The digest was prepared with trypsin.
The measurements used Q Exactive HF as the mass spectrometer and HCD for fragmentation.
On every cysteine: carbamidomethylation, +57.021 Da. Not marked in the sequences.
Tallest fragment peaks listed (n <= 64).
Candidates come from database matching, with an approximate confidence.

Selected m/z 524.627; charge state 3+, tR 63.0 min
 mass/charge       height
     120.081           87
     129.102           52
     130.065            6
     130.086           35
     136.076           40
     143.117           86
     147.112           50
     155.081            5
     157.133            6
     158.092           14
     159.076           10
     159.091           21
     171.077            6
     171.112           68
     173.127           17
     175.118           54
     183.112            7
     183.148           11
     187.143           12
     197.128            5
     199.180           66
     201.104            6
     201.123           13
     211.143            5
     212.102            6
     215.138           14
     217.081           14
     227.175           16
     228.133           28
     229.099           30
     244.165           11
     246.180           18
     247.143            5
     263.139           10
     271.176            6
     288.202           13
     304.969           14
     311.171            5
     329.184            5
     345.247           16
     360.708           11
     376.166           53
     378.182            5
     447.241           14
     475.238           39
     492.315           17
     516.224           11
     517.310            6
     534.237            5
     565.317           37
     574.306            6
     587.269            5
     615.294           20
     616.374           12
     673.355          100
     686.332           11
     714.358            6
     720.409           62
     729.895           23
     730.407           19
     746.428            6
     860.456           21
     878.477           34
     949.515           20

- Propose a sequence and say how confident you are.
  LLSELRDEVQTLR, probability 0.99

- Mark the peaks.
  m/z 673.355: y11 2+
m/z 199.180: a2
m/z 175.118: y1
m/z 565.317: y9 2+
m/z 729.895: y12 2+
m/z 227.175: b2
m/z 158.092: y1-NH3
m/z 288.202: y2
m/z 616.374: y5
m/z 517.310: y4
m/z 271.176: y2-NH3

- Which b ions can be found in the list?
  b2.